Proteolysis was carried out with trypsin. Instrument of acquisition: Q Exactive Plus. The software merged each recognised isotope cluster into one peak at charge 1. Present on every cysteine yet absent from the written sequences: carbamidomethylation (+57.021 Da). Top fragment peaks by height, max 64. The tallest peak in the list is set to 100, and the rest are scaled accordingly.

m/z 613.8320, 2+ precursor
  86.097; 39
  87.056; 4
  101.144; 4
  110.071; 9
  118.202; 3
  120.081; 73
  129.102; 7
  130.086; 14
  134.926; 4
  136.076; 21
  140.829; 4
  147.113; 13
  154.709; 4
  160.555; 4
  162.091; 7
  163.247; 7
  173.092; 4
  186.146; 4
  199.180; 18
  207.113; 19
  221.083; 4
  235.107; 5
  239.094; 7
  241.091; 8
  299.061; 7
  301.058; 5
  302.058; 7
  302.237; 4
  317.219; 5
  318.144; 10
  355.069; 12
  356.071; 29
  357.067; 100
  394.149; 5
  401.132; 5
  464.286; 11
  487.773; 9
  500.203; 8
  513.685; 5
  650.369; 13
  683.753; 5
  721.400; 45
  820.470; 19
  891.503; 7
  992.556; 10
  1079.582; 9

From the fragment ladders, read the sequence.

Precursor m/z 613.8320, charge 2+, neutral mass 1225.649 Da.

Beginning at water plus a proton (19.018), read the y ions from the C-terminus:
y1 147.113: +128.095 = K
y3 317.219: +170.106 = tentatively A + V, or G + L/I, order unknown
y4 464.286: +147.067 = F
y5 650.369: +186.083 = W
y6 721.400: +71.031 = A
y7 820.470: +99.070 = V
y8 891.503: +71.033 = A
y9 992.556: +101.053 = T
y10 1079.582: +87.026 = S
Interval from the last y ion to the full peptide (MH+): 147.07 = F

Combined: FSTAVAWF{170.106}K. These steps give only the mass of each gap.

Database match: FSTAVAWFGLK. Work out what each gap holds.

170.106 = GL (calculated 170.106)
Calculated mass 1225.650 Da; observed 1225.649 Da.

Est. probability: 99%
Annotated peaks: [(86.10, "L/I immonium"), (120.08, "F immonium"), (129.10, "y(1)-H2O"), (130.09, "y(1)-NH3"), (147.11, "y(1)"), (173.09, "internal-TA"), (207.11, "a(2)"), (235.11, "b(2)"), (317.22, "y(3)"), (318.14, "b(3)-H2O"), (464.29, "y(4)"), (487.77, "y(9)-H2O^2"), (650.37, "y(5)"), (721.40, "y(6)"), (820.47, "y(7)"), (891.50, "y(8)"), (992.56, "y(9)"), (1079.58, "y(10)")]